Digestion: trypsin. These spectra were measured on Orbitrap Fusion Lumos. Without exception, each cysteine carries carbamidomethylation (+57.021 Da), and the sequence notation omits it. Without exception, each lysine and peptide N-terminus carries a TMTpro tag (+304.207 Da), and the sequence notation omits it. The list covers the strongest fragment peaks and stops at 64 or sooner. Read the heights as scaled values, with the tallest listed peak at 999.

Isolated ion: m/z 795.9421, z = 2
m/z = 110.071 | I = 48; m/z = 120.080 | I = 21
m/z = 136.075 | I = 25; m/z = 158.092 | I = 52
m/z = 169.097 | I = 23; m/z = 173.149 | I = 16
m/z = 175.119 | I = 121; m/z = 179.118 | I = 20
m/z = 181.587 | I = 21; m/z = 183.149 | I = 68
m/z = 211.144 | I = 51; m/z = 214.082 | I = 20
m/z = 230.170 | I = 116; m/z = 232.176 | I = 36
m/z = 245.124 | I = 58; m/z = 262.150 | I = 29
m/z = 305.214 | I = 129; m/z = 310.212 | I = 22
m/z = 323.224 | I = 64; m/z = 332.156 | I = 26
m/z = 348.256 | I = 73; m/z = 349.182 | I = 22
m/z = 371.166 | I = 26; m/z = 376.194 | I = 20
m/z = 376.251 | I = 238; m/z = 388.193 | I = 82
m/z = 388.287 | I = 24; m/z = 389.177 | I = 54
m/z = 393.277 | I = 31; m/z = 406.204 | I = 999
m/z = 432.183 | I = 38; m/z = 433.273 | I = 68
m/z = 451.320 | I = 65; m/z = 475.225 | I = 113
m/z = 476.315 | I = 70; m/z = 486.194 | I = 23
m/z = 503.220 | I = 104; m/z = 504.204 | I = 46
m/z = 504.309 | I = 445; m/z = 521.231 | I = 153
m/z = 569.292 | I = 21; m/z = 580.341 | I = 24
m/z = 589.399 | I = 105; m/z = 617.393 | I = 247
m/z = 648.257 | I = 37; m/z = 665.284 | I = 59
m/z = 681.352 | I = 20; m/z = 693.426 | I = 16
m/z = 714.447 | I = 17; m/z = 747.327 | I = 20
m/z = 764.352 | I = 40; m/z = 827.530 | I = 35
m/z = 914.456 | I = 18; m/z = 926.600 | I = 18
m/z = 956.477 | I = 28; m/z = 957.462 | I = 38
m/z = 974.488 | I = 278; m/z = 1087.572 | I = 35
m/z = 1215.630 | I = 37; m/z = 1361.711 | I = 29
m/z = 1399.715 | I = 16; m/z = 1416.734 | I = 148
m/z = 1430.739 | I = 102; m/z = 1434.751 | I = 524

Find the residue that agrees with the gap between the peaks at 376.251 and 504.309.
The peaks are 128.058 apart, matching glutamine (Q) with residue mass 128.059.

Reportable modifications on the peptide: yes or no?
Yes. The peptide carries the following: deamidation on N9.

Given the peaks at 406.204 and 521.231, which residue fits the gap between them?
For a gap of 115.027, the match is asparagine (N) with deamidation, with residue mass 115.027.

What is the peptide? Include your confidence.
AQIPIVGSN(deam)GSSR
P(correct): 99%

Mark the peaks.
158.092: y1-NH3, 175.119: y1, 183.149: internal IP-CO, 211.144: internal IP, 245.124: y2-NH3, 262.150: y2, 305.214: tag ion, 310.212: internal PIV, 332.156: y3-NH3, 348.256: a1, 349.182: y3, 376.251: b1, 388.193: y4-H2O, 389.177: y4-NH3, 406.204: y4, 476.315: a2, 503.220: y5-H2O, 504.204: y5-NH3, 504.309: b2, 521.231: y5, 569.292: internal PIVGSN(deam), 589.399: a3, 617.393: b3, 648.257: y7-NH3, 665.284: y7, 714.447: b4, 747.327: y8-NH3, 764.352: y8, 827.530: b5, 926.600: b6, 956.477: y10-H2O, 957.462: y10-NH3, 974.488: y10, 1087.572: y11, 1215.630: y12

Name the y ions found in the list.
y1, y2, y3, y4, y5, y7, y8, y10, y11 and y12.